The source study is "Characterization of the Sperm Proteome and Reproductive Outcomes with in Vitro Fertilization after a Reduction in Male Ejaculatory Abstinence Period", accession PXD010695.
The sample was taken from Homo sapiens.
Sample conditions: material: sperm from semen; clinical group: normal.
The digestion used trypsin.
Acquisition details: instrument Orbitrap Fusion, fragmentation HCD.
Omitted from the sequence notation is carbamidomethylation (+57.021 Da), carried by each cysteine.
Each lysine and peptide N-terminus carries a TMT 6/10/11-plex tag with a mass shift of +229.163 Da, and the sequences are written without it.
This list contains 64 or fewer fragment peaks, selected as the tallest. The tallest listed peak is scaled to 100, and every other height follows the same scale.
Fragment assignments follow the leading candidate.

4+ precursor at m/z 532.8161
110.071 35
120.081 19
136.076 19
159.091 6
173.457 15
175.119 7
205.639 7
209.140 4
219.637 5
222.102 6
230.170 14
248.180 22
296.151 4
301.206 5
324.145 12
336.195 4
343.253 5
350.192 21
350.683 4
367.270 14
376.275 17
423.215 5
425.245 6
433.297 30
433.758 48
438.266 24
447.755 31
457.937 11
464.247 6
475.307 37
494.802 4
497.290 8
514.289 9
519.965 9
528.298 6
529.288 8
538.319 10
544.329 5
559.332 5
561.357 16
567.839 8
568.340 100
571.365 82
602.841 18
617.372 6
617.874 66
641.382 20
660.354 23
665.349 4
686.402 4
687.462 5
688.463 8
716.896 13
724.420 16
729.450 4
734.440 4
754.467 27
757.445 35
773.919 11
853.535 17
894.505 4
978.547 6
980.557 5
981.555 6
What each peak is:
110.071	imm. H
159.091	imm. W
230.170	whole tag
296.151	int. WH-CO
324.145	int. WH
343.253	b1
367.270	y2++
376.275	y1
423.215	int. WHV
447.755	b5++
457.937	y8+++
475.307	y4++
497.290	b6++
519.965	y9+++
559.332	y6-H2O++
568.340	y6++
571.365	b3
617.874	y7++
686.402	y8++
729.450	a4
757.445	b4
894.505	b5
Sequences that fit:
1. ILDWHVAN[+0.9840]TDKK - 0.98
PTMs: deamidation on N8
Explained intensity: 50%
Protein: Transaldolase (TALDO1, P37837)
Location: 193-204
Order taken from the database: L2-D3, A7-N8, T9-D10